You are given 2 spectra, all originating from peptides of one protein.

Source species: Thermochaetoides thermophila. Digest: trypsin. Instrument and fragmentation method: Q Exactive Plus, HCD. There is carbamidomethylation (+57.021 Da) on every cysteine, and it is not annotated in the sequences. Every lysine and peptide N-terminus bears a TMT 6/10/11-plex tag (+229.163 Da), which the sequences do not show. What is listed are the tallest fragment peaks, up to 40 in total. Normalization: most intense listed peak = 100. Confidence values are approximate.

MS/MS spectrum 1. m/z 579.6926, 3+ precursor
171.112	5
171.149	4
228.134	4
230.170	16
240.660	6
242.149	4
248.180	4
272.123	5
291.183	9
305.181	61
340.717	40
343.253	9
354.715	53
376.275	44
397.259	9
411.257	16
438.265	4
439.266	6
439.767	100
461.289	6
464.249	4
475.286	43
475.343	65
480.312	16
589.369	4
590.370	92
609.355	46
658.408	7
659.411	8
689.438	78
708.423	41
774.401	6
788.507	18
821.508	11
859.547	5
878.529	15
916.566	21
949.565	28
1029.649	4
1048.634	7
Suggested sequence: IHQ(+0.98)VIGAVVDVK
Reliability: confident, 99%
Peak labels: b6^2 (439.767), y3 (590.370), y4 (689.438), y2 (475.343), b3^2 (305.181), b4^2 (354.715), b3 (609.355), y1 (376.275), b7^2 (475.286), b4 (708.423), b7 (949.565), y7 (916.566), y5 (788.507), b2 (480.312), b5^2 (411.257), tag ion (230.170), b6 (878.529), b5 (821.508), b1 (343.253), b8 (1048.634), b2^2 (240.660), y6 (859.547), IG internal (171.112), y8 (1029.649), IGA internal (242.149), GAV internal (228.134)

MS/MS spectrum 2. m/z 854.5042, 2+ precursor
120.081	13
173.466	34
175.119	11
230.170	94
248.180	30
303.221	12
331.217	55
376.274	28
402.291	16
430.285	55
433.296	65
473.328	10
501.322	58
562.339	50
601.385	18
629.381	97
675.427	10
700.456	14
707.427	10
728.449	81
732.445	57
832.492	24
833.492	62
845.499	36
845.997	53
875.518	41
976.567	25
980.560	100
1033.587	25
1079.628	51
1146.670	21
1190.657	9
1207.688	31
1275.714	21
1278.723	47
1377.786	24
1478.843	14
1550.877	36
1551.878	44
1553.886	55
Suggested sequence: TVAQVFTGIEGK
Reliability: confident, 99%
Peak labels: y7 (980.560), b4 (629.381), tag ion (230.170), b5 (728.449), y2 (433.296), y6 (833.492), b3 (501.322), y5 (732.445), b1 (331.217), b2 (430.285), prec-17^2 (845.997), y8 (1079.628), y3 (562.339), y10 (1278.723), b6 (875.518), prec-18^2 (845.499), y9 (1207.688), y1 (376.274), b8 (1033.587), b7 (976.567), y11 (1377.786), b9 (1146.670), b10 (1275.714), a4 (601.385), a2 (402.291), a5 (700.456), imm. F (120.081), a1 (303.221), y4 (675.427), a3 (473.328), y9-17 (1190.657)

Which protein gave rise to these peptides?
ATP synthase subunit beta (CTHT_0006240, G0RYC9, Chaetomium thermophilum).

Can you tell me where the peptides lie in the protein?
IHQVIGAVVDVK (55-66), TVAQVFTGIEGK (461-472).

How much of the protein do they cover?
That is 24 of 524 residues, so 5%.